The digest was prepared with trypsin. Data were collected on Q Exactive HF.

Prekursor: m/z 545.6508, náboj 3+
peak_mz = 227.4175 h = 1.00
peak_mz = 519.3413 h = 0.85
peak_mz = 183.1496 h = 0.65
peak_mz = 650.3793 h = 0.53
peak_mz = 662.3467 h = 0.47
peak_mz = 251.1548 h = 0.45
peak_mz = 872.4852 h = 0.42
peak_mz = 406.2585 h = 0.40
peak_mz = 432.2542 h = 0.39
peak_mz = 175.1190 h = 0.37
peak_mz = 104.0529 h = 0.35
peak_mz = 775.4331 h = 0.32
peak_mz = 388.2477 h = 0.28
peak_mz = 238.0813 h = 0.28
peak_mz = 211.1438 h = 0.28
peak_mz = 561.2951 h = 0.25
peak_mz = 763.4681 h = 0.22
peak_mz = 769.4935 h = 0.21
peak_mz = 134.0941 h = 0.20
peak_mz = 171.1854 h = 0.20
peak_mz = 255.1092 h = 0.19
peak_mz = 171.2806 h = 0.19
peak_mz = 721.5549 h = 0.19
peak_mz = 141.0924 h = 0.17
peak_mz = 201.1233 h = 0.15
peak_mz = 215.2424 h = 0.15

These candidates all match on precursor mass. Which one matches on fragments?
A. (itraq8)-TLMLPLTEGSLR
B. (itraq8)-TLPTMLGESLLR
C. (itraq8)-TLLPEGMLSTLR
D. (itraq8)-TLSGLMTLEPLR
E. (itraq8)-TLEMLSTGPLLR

A, (itraq8)-TLMLPLTEGSLR.

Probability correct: 0.99
Peak assignments: 104.05 = immonium M, 175.12 = y1, 183.15 = int. LP-CO, 201.12 = int. SL, 211.14 = int. LP, 406.26 = b1, 432.25 = y4, 519.34 = b2, 561.30 = y5, 650.38 = b3, 662.35 = y6, 763.47 = b4, 775.43 = y7, 872.49 = y8